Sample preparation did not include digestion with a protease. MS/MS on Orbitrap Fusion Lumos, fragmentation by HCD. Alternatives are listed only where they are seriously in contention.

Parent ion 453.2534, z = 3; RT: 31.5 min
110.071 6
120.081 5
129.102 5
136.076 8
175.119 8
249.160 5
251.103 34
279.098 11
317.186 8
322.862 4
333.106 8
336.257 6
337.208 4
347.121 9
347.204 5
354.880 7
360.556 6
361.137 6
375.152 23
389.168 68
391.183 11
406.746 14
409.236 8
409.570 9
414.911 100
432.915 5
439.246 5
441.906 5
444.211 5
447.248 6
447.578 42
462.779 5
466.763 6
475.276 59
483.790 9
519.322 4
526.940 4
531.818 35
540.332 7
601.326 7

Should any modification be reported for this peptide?
No, nothing to report.

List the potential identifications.
DYIHRIGRTAR - 0.99

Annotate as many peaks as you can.
110.071 -> immonium H, 136.076 -> immonium Y, 175.119 -> y1+, 251.103 -> a2+, 279.098 -> b2+, 322.862 -> y8+++, 337.208 -> y6++, 347.204 -> y3+, 360.556 -> y9+++, 406.746 -> y7-NH3++, 414.911 -> y10+++, 447.248 -> parent-H2O+++, 447.578 -> parent-NH3+++, 475.276 -> y8-NH3++, 483.790 -> y8++, 531.818 -> y9-NH3++, 540.332 -> y9++